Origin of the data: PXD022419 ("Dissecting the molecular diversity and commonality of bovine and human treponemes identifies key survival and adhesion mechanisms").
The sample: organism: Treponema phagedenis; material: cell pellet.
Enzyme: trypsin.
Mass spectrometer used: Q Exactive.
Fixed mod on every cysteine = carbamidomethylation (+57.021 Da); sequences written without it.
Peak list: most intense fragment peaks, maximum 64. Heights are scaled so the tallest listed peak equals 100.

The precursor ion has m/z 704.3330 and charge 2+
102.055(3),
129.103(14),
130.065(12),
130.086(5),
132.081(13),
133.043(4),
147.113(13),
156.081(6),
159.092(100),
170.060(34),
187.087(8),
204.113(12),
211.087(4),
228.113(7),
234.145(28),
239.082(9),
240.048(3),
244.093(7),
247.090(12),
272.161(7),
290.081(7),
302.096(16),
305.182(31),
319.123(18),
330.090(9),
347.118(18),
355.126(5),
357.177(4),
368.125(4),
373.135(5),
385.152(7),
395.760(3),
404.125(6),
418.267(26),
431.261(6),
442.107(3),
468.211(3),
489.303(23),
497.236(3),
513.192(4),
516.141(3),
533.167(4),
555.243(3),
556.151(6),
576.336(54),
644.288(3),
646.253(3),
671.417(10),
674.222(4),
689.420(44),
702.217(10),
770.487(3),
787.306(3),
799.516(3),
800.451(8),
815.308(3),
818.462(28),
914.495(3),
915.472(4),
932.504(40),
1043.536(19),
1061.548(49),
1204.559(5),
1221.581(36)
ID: WCENELSALASK (0.99)
PTMs: only the fixed ones; Formula: C60H94N16O21S; Calculated mass: 1406.6500 Da; Mass error: +1.0 ppm; Share of listed intensity explained: 74%; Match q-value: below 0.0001; Protein match: Glycogen synthase (glgA, A0A0B7GT63); Residues whose order the peaks leave open: none
Peak annotations: 147.11 = y1, 234.15 = y2, 305.18 = y3, 418.27 = y4, 489.30 = y5, 576.34 = y6, 689.42 = y7, 818.46 = y8, 932.50 = y9, 1061.55 = y10, 1221.58 = y11, 347.12 = b2, 129.10 = y1-H2O, 130.09 = y1-NH3, 800.45 = y8-H2O, 914.50 = y9-H2O, 915.47 = y9-NH3, 1043.54 = y10-H2O, 1204.56 = y11-NH3, 702.22 = b5-NH3, 815.31 = b6-NH3, 319.12 = a2, 244.09 = int. EN, 272.16 = int. LSA, 290.08 = int. CE, 355.13 = int. ENE-H2O, 357.18 = int. NEL, 373.14 = int. ENE, 404.13 = int. CEN, 533.17 = int. CENE, 102.06 = Imm-E, 133.04 = Imm-C(cam), 159.09 = Imm-W